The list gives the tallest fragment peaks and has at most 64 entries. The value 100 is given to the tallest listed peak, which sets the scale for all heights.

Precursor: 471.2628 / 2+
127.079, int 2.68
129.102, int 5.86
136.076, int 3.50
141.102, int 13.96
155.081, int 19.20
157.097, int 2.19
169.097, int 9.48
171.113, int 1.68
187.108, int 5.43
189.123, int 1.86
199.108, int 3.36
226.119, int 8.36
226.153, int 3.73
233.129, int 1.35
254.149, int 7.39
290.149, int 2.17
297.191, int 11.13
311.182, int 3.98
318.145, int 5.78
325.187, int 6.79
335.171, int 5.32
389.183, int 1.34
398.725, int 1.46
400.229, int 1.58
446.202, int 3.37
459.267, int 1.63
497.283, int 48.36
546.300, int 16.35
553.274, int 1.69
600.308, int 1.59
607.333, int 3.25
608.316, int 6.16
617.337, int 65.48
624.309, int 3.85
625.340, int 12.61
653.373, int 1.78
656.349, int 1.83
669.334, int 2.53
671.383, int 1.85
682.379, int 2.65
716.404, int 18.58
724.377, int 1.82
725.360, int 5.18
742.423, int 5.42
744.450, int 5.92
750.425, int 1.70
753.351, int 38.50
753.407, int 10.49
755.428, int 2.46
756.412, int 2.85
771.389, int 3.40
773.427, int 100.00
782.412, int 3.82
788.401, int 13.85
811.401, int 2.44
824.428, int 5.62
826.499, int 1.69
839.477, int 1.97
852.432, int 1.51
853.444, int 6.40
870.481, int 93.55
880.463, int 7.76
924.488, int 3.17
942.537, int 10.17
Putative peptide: APGVASRNAV (confidence 0.99)
Modified residues: none | Elemental formula: C39H68N14O13 | Calculated mass: 940.5090 Da | Backbone bonds with an ion: 7 of 9 | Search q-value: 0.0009
Fragment ions: 773.427 = y8 | 870.481 = y9 | 617.337 = y6 | 155.081 = int. PG | 716.404 = y7 | 546.300 = y5 | 141.102 = a2 | 297.191 = a4 | 753.407 = b8 | 169.097 = b2 | 226.119 = b3 | 254.149 = int. PGV | 325.187 = b4 | 129.102 = int. GV-CO | 157.097 = int. GV | 189.123 = y2 | 171.113 = y2-H2O | 459.267 = y4 | 600.308 = y6-NH3

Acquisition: Organism(s): Homo sapiens. The sample: strain: C1R.B*07:02; material: B-lymphoblastoid cells; genotype: transfected with HLA-B*07:02; treatment: uninfected; extract: HLA class I peptides immunopurified with W6/32 antibody; fraction: pool 6. The samples were not digested with a protease. Analysis was carried out on Q Exactive.